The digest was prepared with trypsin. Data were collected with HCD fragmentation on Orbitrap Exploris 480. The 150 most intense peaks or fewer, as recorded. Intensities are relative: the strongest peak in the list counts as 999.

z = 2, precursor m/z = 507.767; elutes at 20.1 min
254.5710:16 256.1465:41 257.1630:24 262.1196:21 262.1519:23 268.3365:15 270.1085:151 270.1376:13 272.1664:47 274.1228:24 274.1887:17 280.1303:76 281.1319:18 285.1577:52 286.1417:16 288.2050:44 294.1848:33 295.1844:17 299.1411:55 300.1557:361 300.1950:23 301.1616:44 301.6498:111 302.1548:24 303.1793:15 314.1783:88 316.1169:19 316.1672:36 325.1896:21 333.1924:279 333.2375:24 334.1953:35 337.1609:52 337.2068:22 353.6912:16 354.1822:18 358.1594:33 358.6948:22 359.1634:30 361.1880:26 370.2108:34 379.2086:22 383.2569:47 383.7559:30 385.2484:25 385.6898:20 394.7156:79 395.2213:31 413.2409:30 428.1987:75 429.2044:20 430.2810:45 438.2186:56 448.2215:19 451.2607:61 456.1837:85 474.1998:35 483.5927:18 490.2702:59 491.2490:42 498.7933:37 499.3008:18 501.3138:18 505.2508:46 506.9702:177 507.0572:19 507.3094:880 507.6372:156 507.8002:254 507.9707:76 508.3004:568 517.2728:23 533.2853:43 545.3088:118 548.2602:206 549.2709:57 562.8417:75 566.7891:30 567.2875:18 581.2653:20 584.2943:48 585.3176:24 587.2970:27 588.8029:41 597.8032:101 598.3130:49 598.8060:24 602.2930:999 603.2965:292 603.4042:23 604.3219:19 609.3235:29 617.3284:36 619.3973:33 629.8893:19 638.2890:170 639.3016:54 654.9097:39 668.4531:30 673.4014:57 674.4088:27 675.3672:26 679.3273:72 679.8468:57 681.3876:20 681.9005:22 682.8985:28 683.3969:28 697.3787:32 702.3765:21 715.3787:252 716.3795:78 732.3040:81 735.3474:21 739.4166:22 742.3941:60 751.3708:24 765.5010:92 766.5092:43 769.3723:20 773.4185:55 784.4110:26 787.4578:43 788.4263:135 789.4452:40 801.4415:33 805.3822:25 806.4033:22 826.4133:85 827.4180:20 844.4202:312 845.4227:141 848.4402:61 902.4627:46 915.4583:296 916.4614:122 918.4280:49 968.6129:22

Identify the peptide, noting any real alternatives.
* VAELPGDWK, high

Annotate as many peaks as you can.
333.1924 = y2+, 448.2215 = y3+, 602.2930 = y5+, 301.6498 = y5++, 715.3787 = y6+, 844.4202 = y7+, 915.4583 = y8+, 300.1557 = b3+, 413.2409 = b4+, 316.1672 = y2-NH3+, 826.4133 = y7-H2O+, 270.1085 = PGD internal, 301.1616 = b3+ M+1, 302.1548 = y5++ M+1, 334.1953 = y2+ M+1, 603.2965 = y5+ M+1, 716.3795 = y6+ M+1, 827.4180 = y7-H2O+ M+1, 845.4227 = y7+ M+1, 916.4614 = y8+ M+1

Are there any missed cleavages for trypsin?
No missed sites.